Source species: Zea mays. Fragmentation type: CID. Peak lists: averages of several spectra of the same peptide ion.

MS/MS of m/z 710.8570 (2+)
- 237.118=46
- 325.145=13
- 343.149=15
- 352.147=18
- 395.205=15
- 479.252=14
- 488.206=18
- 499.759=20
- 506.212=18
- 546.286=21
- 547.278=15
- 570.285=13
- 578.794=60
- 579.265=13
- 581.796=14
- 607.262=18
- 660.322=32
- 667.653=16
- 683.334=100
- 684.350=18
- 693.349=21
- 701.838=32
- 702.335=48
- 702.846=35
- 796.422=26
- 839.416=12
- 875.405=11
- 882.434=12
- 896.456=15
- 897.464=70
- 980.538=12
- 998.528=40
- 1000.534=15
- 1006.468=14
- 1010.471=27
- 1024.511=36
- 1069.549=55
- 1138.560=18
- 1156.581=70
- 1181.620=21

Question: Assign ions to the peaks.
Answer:
237.12	a2
352.15	b3
479.25	internal-LHVE
499.76	y9^2
506.21	b5-H2O
546.29	y5
570.29	y11-NH3^2
578.79	y11^2
607.26	b6-H2O
660.32	y12^2
683.33	y6
701.84	precursor-H2O^2
702.34	precursor-NH3^2
702.85	precursor-NH3^2 iso1
796.42	y7
875.41	b8
897.46	y8
998.53	y9
1069.55	y10
1138.56	y11-H2O
1156.58	y11

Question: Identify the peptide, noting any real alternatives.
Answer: TYSATTLHVEGNK, secure

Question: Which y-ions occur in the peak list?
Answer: y5, y6, y7, y8, y9, y10, y11 and y12.

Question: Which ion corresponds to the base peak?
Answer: The peak at m/z 683.334 is assigned to y6, which represents the last 6 residues (HVEGNK), charge 1+.

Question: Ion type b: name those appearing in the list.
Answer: b3 and b8.

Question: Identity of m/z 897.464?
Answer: Peak at m/z 897.464, assigned y8: the last 8 residues (TLHVEGNK), charge 1+.